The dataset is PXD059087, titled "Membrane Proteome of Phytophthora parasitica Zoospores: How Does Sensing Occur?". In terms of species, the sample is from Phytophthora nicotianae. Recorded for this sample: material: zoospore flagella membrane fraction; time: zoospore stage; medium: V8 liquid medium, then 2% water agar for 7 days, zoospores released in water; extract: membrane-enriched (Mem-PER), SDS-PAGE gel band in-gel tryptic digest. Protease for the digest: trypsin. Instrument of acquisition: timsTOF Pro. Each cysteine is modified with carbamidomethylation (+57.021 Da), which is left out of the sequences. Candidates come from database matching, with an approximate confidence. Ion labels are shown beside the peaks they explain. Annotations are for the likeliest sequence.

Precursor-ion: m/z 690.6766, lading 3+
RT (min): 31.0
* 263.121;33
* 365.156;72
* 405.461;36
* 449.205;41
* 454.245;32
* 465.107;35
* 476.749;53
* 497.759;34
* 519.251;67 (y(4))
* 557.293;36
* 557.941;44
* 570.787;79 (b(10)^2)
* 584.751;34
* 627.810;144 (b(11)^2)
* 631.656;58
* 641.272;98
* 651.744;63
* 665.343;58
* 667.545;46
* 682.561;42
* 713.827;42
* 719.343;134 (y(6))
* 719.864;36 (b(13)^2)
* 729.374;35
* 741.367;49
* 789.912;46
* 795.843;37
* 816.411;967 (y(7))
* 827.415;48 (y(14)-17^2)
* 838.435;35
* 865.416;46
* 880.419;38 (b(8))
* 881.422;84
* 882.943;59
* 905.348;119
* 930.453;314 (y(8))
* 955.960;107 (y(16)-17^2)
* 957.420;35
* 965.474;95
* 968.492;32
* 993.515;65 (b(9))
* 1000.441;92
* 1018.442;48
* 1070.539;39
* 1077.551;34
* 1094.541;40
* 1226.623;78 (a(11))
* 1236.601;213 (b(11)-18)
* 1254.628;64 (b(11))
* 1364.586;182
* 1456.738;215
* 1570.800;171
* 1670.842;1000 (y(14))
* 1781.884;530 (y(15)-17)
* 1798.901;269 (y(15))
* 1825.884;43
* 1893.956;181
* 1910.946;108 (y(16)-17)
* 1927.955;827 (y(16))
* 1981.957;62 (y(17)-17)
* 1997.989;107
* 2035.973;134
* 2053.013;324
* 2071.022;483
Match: AAEQTLEHLFNPSLEQDK (prob. 99%)
Modifications: none
Elemental formula: C90H140N24O32
Precursor mass error: +0.7 ppm
Cleavages seen: 10 of 17
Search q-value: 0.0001
Observed mass: 2069.008 Da
Order taken from the database: T5-H8, E15-K18